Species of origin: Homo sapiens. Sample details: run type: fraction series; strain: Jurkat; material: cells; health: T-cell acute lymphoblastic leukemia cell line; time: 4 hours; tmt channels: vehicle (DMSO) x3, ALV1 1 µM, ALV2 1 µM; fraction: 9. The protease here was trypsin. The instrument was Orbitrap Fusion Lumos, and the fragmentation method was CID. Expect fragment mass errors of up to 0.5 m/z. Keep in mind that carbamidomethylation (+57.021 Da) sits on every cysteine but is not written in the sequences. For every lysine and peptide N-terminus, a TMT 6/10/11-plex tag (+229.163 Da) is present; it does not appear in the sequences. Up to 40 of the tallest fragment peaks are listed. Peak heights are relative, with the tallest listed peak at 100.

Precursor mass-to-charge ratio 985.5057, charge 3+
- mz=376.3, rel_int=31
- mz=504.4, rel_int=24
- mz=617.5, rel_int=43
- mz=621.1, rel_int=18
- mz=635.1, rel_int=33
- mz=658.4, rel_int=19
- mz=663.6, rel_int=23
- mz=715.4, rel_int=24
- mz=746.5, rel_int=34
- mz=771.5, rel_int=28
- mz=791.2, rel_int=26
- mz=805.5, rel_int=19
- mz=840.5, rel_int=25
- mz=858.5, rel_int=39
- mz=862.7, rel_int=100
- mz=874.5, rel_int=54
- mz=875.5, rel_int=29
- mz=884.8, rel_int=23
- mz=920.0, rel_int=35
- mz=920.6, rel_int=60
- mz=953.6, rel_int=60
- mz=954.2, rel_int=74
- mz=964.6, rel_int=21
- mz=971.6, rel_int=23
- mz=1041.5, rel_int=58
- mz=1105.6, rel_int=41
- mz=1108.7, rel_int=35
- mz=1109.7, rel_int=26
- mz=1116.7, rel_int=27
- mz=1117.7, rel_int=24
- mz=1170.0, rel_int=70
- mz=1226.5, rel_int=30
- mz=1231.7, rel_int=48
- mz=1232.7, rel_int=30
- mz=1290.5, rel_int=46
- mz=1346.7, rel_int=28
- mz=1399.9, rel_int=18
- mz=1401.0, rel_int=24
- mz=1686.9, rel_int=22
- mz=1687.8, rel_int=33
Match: AEEVLSLHCGPWDDEIQELQK (confidence 0.99)
Mods: only the fixed ones
Matched intensity: 72%
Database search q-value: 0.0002
Protein match: Protein-lysine N-methyltransferase SMYD4 (SMYD4, Q8IYR2)
Organism: Homo sapiens
Order taken from the database: A1-V4, P11-W12, E15-I16
Fragment ions:
- y1+, 376.3
- y2+, 504.4
- y3+, 617.5
- y4+, 746.5
- y5+, 874.5
- y7+, 1116.7
- y8+, 1231.7
- y9+, 1346.7
- y12+, 1686.9
- b4+, 658.4
- b5+, 771.5
- b6+, 858.5
- b7+, 971.6
- b8+, 1108.7
- b9++, 635.1
- b10++, 663.6
- b13++, 862.7
- b14++, 920.0
- b16++, 1041.5
- b18++, 1170.0
- b19++, 1226.5
- b20++, 1290.5
- b6-H2O+, 840.5
- b7-H2O+, 953.6
- y5+ isotope, 875.5
- b8+ isotope, 1109.7
- y8+ isotope, 1232.7